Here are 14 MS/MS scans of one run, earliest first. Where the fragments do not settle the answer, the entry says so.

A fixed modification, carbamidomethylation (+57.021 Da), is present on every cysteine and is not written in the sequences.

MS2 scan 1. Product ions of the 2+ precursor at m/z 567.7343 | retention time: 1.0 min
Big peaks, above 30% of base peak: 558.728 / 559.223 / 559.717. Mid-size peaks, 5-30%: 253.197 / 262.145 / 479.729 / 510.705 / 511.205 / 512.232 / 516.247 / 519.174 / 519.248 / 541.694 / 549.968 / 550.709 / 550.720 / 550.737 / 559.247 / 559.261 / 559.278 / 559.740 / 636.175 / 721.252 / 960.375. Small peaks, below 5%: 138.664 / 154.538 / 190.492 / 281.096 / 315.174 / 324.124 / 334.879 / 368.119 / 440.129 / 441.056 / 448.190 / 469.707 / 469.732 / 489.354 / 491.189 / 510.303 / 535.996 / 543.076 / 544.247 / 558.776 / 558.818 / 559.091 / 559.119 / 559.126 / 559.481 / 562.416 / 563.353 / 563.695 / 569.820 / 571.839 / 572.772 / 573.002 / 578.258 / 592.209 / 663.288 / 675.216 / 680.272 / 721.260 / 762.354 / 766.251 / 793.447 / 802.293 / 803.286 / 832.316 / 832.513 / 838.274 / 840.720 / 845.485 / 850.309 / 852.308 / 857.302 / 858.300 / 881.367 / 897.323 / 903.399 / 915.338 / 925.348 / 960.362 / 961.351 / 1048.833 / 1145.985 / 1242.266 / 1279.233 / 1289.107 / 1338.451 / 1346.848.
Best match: QREESY(ph)SR - 0.85
Fragment annotation: precursor-H2O²⁺ = 558.728; precursor-NH3²⁺ = 559.223; y4 = 592.209; y5 = 721.252; y6 = 850.309; b7 = 960.362

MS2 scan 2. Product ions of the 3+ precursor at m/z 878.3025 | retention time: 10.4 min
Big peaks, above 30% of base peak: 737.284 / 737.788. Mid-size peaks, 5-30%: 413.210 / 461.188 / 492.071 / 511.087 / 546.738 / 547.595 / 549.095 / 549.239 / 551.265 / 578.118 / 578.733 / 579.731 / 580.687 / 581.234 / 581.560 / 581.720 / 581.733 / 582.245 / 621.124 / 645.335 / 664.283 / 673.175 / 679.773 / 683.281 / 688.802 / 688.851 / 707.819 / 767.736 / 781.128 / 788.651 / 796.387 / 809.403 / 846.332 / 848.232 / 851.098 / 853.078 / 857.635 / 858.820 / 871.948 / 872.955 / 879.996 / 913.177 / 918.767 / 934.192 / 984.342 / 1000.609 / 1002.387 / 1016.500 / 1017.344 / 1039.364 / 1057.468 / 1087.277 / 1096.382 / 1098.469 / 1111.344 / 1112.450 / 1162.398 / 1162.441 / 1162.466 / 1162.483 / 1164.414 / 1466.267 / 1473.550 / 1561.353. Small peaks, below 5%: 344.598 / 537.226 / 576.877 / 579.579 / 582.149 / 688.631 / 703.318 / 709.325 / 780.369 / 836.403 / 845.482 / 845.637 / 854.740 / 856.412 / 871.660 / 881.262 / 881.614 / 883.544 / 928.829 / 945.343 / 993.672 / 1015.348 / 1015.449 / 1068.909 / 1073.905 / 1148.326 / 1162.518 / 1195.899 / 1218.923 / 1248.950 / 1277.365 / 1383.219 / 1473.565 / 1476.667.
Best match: KM(ox)S(ph)DDEDDDEEEY(ph)GKEEHEK - 0.60
Fragment annotation: y3 = 413.210; b12²⁺ = 767.736; precursor-H3PO4³⁺ = 845.637; y7 = 856.412; y13²⁺ = 858.820

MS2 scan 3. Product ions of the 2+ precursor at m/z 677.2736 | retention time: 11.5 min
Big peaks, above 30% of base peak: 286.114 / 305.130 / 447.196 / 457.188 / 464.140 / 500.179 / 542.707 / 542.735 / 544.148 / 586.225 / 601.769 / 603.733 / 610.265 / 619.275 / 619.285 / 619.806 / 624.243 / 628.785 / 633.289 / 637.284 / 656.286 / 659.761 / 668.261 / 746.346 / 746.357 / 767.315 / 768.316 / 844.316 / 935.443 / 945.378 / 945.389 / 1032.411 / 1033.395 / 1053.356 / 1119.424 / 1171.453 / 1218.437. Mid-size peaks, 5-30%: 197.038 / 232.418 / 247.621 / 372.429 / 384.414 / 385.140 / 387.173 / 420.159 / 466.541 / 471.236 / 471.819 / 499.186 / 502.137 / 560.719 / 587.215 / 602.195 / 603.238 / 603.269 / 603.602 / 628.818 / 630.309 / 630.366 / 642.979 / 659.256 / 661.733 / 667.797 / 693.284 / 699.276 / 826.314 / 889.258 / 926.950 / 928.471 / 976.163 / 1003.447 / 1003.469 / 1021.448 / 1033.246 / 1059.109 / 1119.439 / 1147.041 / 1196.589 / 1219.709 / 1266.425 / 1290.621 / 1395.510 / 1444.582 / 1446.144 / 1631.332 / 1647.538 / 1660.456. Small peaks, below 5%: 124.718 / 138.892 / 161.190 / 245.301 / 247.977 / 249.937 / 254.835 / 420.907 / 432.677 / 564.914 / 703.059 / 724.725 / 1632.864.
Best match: FSSSTEQSSAS(ph)R - 0.55; FSSSTEQSS(ph)ASR - 0.20; FSSSTEQS(ph)SASR - 0.20
Fragment annotation, taking the likeliest candidate: y4 = 500.179; y5 = 587.215; y11²⁺ = 603.733; precursor-H2O²⁺ = 668.261; y7-H3PO4 = 746.346; b7 = 767.315; y7 = 844.316; y10-H3PO4 = 1021.448; y10 = 1119.424

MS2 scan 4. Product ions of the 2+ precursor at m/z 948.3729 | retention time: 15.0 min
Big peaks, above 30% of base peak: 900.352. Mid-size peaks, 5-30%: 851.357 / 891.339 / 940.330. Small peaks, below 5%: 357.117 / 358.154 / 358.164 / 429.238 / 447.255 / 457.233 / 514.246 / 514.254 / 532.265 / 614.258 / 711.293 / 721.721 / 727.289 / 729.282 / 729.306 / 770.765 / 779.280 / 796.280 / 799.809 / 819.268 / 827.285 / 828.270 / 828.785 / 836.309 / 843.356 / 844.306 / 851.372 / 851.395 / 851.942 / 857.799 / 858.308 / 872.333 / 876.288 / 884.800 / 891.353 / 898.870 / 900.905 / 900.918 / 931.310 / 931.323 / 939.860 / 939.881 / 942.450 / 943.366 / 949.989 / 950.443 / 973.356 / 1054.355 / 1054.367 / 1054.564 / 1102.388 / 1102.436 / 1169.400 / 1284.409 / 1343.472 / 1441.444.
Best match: IY(ph)QQNPEAYS(ph)HTER - 0.50; IY(ph)QQNPEAY(ph)SHTER - 0.20; IY(ph)QQNPEAYSHT(ph)ER - 0.20
Fragment annotation, taking the likeliest candidate: b2 = 357.117; b5 = 727.289; y6 = 872.333; precursor-NH3²⁺ = 939.860; y7 = 943.366

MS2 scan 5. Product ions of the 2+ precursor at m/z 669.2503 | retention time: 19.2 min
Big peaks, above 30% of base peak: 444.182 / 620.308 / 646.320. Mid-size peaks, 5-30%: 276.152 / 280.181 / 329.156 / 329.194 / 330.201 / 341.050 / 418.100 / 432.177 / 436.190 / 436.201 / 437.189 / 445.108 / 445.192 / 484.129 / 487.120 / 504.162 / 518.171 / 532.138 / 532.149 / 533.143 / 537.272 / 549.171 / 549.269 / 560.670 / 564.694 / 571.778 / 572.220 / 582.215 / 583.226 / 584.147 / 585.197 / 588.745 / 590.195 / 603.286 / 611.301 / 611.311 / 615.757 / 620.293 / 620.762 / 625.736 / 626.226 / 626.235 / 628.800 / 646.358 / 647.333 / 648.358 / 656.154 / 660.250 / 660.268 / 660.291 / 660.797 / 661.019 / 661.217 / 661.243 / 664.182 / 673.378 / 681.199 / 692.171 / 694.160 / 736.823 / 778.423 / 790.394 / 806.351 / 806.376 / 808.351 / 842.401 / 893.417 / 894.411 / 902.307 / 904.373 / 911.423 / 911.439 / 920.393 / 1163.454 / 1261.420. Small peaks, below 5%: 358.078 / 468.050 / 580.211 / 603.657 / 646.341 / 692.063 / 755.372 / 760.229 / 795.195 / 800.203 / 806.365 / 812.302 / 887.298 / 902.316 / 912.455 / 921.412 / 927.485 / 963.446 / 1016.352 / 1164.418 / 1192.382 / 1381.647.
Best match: SSY(ph)NCPLCEK - 0.95
Fragment annotation: y2 = 276.152; b3 = 418.100; int. SY(ph)N = 445.108; y4 = 549.269; y8²⁺ = 582.215; y9²⁺ = 625.736; y9²⁺ iso1 = 626.235; y5 = 646.320; a5 = 664.182; b5 = 692.171; y6 = 806.351; b7 = 902.307; y7 = 920.393

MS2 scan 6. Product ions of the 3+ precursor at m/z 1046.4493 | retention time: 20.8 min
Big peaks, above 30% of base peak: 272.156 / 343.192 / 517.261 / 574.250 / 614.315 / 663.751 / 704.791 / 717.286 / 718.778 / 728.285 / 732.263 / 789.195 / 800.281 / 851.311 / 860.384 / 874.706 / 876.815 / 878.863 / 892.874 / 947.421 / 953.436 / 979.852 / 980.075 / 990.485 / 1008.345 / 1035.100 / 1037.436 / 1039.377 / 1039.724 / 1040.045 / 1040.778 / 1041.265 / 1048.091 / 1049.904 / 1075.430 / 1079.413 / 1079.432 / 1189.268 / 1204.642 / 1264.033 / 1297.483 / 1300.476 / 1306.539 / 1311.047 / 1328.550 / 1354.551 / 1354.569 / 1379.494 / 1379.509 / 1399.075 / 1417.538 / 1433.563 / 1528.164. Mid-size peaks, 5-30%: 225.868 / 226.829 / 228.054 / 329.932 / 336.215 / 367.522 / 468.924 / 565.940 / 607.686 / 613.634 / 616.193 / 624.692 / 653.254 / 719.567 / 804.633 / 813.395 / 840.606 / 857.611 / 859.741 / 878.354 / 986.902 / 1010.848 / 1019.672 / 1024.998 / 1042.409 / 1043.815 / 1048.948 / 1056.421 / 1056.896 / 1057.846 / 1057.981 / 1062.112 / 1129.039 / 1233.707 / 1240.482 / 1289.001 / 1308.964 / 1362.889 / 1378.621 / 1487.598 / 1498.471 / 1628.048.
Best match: SLAASSPPPCSQPSQCPEEKPQESS(ph)PM(ox)K - 0.40; SLAASSPPPCSQPSQCPEEKPQES(ph)SPM(ox)K - 0.15
Fragment annotation, taking the likeliest candidate: b3 = 272.156; b4 = 343.192; b6 = 517.261; b7 = 614.315; precursor-NH3³⁺ = 1040.778; y22²⁺ = 1311.047; y23²⁺ = 1354.551; y25²⁺ = 1433.563; b27-NH3²⁺ = 1487.598

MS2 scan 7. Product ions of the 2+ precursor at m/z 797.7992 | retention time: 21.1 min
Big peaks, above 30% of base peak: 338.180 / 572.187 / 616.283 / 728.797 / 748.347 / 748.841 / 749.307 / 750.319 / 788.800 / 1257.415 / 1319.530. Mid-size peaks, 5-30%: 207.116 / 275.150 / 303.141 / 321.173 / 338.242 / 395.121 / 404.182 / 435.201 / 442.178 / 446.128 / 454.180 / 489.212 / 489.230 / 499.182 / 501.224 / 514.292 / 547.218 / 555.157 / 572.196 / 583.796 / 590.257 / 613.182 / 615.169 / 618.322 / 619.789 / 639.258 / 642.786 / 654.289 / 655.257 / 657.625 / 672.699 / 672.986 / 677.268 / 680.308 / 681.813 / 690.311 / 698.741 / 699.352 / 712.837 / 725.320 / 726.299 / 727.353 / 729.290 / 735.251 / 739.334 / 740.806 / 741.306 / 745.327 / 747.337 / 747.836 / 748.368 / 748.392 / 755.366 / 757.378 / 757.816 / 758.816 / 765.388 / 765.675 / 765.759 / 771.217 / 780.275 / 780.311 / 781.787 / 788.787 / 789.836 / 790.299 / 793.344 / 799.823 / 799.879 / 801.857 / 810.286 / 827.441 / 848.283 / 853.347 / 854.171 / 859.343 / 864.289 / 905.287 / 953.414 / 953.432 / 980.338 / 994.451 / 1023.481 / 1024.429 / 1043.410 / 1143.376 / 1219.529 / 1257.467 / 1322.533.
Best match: GY(ph)DRYEDYDYR - 0.99
Fragment annotation: y2 = 338.180; y3-H2O = 435.201; b4-NH3 = 555.157; b4 = 572.187; y8²⁺ = 590.257; y4 = 616.283; y9-NH3²⁺ = 639.258; b5 = 735.251; precursor-H2O²⁺ = 788.787; b6 = 864.289; b9 = 1257.415

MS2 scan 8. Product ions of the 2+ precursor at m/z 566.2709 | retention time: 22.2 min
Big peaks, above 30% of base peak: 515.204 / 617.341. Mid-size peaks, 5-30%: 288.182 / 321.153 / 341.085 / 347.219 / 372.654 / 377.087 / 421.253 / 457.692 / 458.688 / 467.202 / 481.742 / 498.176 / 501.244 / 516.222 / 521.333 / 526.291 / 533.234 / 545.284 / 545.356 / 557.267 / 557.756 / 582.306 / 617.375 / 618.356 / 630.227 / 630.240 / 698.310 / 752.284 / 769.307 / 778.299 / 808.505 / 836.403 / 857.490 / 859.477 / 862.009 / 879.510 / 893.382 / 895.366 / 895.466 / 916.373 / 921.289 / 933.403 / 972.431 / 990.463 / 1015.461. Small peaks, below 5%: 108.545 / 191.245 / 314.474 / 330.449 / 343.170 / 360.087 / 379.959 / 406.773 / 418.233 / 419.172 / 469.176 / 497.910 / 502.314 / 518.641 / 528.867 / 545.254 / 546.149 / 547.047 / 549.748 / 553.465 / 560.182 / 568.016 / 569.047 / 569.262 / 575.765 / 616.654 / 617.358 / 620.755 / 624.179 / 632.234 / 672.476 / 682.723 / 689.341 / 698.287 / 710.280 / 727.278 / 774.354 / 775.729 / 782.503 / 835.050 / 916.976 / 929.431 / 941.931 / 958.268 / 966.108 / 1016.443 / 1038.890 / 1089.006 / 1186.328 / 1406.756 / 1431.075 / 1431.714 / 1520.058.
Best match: VVFRDPY(ph)R - 0.85
Fragment annotation: y6-NH3²⁺ = 458.688; y6²⁺ = 467.202; y3-NH3 = 498.176; b4 = 502.314; y3 = 515.204; precursor-H2O²⁺ = 557.267; precursor-NH3²⁺ = 557.756; b5 = 617.341; y4 = 630.227; y5-NH3 = 769.307; y6-NH3 = 916.373; y6 = 933.403

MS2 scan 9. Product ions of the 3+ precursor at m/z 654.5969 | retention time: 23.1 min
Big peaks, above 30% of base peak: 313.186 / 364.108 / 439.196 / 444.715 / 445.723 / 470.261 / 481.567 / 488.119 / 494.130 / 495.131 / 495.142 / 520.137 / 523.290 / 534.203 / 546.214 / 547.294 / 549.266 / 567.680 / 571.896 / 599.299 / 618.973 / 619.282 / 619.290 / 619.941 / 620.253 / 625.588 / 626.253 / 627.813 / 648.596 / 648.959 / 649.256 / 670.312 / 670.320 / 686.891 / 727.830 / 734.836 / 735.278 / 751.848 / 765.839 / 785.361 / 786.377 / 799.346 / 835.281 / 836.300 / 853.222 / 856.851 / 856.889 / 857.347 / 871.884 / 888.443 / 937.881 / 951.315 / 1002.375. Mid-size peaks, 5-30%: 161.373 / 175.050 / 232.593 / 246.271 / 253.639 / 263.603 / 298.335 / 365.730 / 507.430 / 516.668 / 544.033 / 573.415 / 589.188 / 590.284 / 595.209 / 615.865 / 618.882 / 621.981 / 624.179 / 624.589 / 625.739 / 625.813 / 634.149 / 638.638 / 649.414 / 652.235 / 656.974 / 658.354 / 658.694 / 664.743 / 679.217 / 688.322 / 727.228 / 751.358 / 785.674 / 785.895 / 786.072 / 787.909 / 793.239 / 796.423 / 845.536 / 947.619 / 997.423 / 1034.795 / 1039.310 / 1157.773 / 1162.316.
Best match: SYY(ph)ENAEHHDAGFSVR - 0.45; SY(ph)YENAEHHDAGFSVR - 0.40
Fragment annotation, taking the likeliest candidate: y8²⁺ = 444.715; b3 = 494.130; y5-H2O = 547.294; y15³⁺ = 625.588; precursor-H2O³⁺ = 648.596; y12²⁺ = 670.312; y13²⁺ = 734.836; b14-NH3²⁺ = 836.300; y8 = 888.443; y15²⁺ = 937.881

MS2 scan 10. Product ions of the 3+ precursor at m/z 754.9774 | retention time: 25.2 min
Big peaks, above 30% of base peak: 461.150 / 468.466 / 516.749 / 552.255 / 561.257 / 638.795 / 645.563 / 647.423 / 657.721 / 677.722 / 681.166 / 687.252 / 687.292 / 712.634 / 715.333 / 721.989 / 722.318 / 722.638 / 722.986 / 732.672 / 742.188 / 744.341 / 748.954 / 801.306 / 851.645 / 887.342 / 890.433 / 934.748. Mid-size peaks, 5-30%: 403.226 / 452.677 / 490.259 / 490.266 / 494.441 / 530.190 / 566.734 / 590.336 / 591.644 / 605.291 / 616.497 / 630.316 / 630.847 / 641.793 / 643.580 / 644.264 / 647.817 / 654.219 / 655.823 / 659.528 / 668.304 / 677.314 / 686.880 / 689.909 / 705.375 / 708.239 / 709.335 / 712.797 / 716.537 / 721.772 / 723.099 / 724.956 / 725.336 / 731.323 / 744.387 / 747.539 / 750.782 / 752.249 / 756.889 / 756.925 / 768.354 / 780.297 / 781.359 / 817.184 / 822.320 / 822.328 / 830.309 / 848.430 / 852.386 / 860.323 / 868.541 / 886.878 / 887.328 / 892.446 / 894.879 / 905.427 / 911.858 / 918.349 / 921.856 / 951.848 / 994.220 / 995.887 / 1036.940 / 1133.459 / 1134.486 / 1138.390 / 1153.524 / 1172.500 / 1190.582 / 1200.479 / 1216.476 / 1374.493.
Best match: HKEPGS(ph)GSGGGVY(ph)WVDSQQK - 0.60; HKEPGSGS(ph)GGGVY(ph)WVDSQQK - 0.30
Fragment annotation, taking the likeliest candidate: y3 = 403.226; y4 = 490.259; b12-H3PO4²⁺ = 516.749; y5 = 605.291; b13²⁺ = 687.252; precursor-H3PO4³⁺ = 722.318; b14²⁺ = 780.297; b8 = 860.323; b16²⁺ = 887.342; y7 = 890.433; b17-H2O²⁺ = 921.856; y8 = 1133.459

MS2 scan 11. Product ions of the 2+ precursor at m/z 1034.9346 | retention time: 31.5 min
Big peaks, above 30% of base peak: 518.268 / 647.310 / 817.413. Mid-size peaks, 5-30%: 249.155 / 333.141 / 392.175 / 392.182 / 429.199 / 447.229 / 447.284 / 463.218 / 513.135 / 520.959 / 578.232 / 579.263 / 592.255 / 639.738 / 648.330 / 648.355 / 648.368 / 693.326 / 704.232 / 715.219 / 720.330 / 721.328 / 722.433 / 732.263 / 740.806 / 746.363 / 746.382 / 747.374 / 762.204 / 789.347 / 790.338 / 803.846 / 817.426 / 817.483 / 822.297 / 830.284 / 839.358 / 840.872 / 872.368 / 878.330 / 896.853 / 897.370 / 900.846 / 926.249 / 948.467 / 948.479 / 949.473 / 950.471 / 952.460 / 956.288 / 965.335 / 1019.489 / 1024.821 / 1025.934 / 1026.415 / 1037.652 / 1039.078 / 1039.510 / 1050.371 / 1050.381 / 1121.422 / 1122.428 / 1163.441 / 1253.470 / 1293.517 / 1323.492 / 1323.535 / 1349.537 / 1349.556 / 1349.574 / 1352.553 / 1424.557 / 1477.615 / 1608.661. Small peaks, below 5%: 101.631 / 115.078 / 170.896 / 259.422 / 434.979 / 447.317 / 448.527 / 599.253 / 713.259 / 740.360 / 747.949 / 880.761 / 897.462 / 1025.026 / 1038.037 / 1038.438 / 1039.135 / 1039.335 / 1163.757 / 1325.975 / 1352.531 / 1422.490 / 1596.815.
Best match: YLDAEQSY(ph)AMAVEAGQSR - 0.95
Fragment annotation: a2 = 249.155; b3 = 392.182; int. LDAE = 429.199; y4 = 447.229; b4 = 463.218; y5 = 518.268; b5 = 592.255; y6 = 647.310; b6 = 720.330; y7 = 746.382; b7-H2O = 789.347; b7-NH3 = 790.338; y14²⁺ = 803.846; y8 = 817.413; y15²⁺ = 839.358; y16²⁺ = 896.853; y9 = 948.467; y10 = 1019.489; precursor-H2O²⁺ = 1025.934; precursor-NH3²⁺ = 1026.415; b8 = 1050.381; b9 = 1121.422; b11 = 1323.492; y12 = 1349.556; y13 = 1477.615

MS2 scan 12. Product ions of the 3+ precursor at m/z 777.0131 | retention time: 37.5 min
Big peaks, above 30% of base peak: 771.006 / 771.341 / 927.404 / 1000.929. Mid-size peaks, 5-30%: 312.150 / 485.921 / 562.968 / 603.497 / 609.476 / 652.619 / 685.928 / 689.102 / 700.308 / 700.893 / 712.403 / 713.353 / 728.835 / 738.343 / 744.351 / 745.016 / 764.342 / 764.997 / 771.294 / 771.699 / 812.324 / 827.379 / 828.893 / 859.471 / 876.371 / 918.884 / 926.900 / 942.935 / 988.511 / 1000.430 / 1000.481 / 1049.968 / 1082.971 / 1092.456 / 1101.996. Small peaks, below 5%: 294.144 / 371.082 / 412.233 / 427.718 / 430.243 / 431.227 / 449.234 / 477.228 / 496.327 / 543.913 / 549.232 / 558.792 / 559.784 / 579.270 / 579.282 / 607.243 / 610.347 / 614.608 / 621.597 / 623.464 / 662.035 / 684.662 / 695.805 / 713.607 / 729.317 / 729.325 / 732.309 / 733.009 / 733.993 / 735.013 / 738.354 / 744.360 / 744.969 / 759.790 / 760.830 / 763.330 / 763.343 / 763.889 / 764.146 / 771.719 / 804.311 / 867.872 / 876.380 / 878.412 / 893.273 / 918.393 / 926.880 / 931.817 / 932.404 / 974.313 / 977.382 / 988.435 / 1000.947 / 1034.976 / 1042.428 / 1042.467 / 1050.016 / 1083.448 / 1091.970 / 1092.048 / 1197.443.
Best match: ETVFTKS(ph)PY(ph)QEFTDHLVK - 0.99
Fragment annotation: b3-H2O = 312.150; y7²⁺ = 430.243; b4 = 477.228; y4 = 496.327; y9²⁺ = 558.792; b9²⁺ = 607.243; y6 = 712.403; y11²⁺ = 728.835; precursor-H3PO4³⁺ = 744.351; y12-H3PO4²⁺ = 763.343; precursor-H2O³⁺ = 771.006; precursor-NH3³⁺ = 771.341; y12²⁺ = 812.324; y13-H3PO4²⁺ = 827.379; y7 = 859.471; y13-NH3²⁺ = 867.872; y13²⁺ = 876.380; y14-NH3²⁺ = 918.393; y14²⁺ = 926.900; y14²⁺ iso1 = 927.404; b15-NH3²⁺ = 977.382; y8 = 988.511; y15²⁺ = 1000.430; y15²⁺ iso1 = 1000.929; b16²⁺ = 1042.428; y16²⁺ = 1049.968; b17-H2O²⁺ = 1082.971; b17-NH3²⁺ = 1083.448; b17²⁺ = 1091.970

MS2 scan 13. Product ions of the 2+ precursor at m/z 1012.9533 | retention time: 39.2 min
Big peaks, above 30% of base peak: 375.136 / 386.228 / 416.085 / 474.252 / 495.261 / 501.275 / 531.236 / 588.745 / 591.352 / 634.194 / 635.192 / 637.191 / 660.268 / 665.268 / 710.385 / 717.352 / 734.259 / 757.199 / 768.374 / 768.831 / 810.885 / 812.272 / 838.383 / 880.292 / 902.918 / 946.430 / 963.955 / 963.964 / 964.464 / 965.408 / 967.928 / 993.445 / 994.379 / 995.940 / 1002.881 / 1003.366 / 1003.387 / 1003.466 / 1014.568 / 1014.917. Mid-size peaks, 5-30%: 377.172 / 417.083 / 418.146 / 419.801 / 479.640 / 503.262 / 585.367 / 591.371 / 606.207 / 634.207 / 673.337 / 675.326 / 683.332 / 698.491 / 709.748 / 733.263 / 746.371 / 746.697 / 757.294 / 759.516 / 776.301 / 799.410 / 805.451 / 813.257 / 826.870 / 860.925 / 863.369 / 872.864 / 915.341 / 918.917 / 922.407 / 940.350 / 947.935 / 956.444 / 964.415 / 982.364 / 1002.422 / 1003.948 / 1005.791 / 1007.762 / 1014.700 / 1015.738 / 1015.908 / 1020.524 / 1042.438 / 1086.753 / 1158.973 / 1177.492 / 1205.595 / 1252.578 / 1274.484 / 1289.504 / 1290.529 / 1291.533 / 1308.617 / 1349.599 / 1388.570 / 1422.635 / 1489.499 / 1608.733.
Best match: S(ph)HILEDDENSVDISMLK - 0.90
Fragment annotation: b3 = 418.146; y9-NH3²⁺ = 495.261; b4 = 531.236; y5 = 591.352; b5 = 660.268; b6-H2O = 757.294; b14-H3PO4²⁺ = 768.831; y7 = 805.451; y15²⁺ = 860.925; precursor-H3PO4²⁺ = 963.955; precursor-H2O²⁺ = 1003.948

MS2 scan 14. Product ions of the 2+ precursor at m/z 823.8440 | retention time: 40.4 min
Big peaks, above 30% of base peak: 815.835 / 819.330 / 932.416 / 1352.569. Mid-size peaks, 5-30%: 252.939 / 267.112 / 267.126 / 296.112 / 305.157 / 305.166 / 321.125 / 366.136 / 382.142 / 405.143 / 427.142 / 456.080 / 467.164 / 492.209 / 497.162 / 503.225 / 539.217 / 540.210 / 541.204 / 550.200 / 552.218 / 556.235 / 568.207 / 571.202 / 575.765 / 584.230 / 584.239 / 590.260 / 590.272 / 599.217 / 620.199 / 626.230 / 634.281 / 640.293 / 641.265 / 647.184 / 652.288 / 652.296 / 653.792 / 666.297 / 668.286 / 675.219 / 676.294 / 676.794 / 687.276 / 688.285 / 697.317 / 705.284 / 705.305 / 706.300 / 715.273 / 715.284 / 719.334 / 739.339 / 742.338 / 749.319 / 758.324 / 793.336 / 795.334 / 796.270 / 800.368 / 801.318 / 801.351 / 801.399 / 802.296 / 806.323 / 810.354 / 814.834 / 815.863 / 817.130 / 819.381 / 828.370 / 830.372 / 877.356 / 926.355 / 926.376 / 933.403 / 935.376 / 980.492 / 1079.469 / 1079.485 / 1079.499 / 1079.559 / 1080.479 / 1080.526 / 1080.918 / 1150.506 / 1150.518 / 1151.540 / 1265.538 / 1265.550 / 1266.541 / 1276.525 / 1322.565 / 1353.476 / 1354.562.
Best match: MYSDAFLNDSY(ph)LK - 0.99
Fragment annotation: a2 = 267.112; b3 = 382.142; b4 = 497.162; y3 = 503.225; a5 = 540.210; b5-H2O = 550.200; b5 = 568.207; y9²⁺ = 575.765; y4 = 590.260; y11-NH3²⁺ = 668.286; y11²⁺ = 676.794; y5-H2O = 687.276; y5 = 705.284; b6 = 715.273; y12-H2O²⁺ = 749.319; y12²⁺ = 758.324; a7 = 800.368; y6-H2O = 801.318; y6-NH3 = 802.296; b7-H2O = 810.354; precursor-H2O²⁺ = 814.834; y6 = 819.330; b7 = 828.370; y7 = 932.416; y8 = 1079.485; y9 = 1150.518; y10 = 1265.550; y11 = 1352.569

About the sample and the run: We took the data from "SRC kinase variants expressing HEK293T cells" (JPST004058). Species of origin: Homo sapiens. Experimental condition: strain: HEK293T; material: cell lysate; extract: TiO2 phosphopeptide enrichment. For digestion, trypsin was used.